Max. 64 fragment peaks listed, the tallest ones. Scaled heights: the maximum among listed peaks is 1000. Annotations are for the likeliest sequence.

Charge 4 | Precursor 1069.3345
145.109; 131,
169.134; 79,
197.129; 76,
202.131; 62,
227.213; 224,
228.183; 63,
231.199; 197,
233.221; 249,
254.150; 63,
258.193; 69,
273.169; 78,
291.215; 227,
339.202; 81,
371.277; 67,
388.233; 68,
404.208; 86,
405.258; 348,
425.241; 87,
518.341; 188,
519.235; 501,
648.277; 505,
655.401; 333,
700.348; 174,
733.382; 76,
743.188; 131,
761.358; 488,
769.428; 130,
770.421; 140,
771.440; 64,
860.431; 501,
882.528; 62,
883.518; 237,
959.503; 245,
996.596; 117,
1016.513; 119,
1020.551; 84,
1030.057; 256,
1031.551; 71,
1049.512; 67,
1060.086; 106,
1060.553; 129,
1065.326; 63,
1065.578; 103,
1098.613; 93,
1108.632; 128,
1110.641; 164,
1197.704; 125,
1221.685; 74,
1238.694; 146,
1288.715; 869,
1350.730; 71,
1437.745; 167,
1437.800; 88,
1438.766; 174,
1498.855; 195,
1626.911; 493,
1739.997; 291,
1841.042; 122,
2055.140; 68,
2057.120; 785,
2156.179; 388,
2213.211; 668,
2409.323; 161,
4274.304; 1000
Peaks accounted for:
m/z 145.109: whole tag
m/z 169.134: int(PV-CO)
m/z 197.129: int(PV)
m/z 202.131: b1
m/z 254.150: int(VGP)
m/z 273.169: b2
m/z 291.215: y1
m/z 339.202: int(PIQ)
m/z 388.233: y2-NH3
m/z 404.208: b3
m/z 405.258: y2
m/z 425.241: int(PVID)
m/z 518.341: y3
m/z 519.235: b4
m/z 648.277: b5
m/z 655.401: y4
m/z 761.358: b6
m/z 770.421: y5
m/z 860.431: b7
m/z 883.518: y6
m/z 959.503: b8
m/z 996.596: y7
m/z 1016.513: b9
m/z 1020.551: b17-NH3²⁺
m/z 1031.551: y17²⁺
m/z 1110.641: y8
m/z 1238.694: y9
m/z 1288.715: b10
m/z 1437.800: y11
m/z 1498.855: b12
m/z 1626.911: b13
m/z 1739.997: b14
m/z 1841.042: b15
m/z 2057.120: b17
m/z 2156.179: b18
m/z 2213.211: b19
m/z 2409.323: b21
m/z 4274.304: precursor
Rank 1: (itraq4)-GAMDELVVGK(itraq4)PIQLTTDVGPVIDAEAQQNLLN(deam)HINK(itraq4)
Estimated confidence: very strong, 99%
Mods: an iTRAQ 4-plex tag on the N-terminus, an iTRAQ 4-plex tag on K10, deamidation on N32 and an iTRAQ 4-plex tag on K36; Molecular formula: C179[13C]9H313N48[15N]3O59S; Precursor error: +2.2 ppm; Share of listed intensity explained: 77%; Bonds covered: 28 of 35; Neutral mass: 4273.309 Da

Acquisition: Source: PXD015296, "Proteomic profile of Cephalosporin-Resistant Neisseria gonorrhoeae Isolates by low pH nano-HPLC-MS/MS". The biological material was derived from Neisseria gonorrhoeae. Recorded for this sample: material: cells; medium: GC agar; time: 20 h growth; extract: whole-cell lysate, tryptic peptides; itraq channels: reference strain ATCC 49226 (114) and three cephalosporin-resistant clinical isolates (115, 116, 117). Digestion enzyme: trypsin. Acquisition instrument: Q Exactive.